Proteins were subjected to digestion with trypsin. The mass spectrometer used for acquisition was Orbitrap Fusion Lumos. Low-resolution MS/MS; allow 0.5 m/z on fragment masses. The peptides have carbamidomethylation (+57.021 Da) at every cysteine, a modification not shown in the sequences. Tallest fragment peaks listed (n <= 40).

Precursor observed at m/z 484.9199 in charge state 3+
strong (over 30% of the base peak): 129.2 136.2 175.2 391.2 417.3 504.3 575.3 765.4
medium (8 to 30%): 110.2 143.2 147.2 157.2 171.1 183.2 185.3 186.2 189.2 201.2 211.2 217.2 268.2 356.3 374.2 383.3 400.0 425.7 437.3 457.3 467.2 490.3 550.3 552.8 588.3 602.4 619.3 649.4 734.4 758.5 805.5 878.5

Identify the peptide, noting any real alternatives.
YGKPFGDIAISER (0.99)

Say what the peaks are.
immonium Y: 136.2
y(1)-H2O: 157.2
y(1): 175.2
y(3)-NH3 or b(7)-H2O 2+: 374.2
b(7) 2+: 383.3
y(3): 391.2
y(4): 504.3
y(10) 2+: 552.8
y(5): 575.3
b(7): 765.4
b(8): 878.5

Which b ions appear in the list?
b7 and b8.

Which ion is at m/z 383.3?
The ion at m/z 383.3 is b(7) 2+, corresponding to the first 7 residues (YGKPFGD), charge 2+.

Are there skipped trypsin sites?
No, none.

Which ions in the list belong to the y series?
y1, y3, y4, y5 and y10.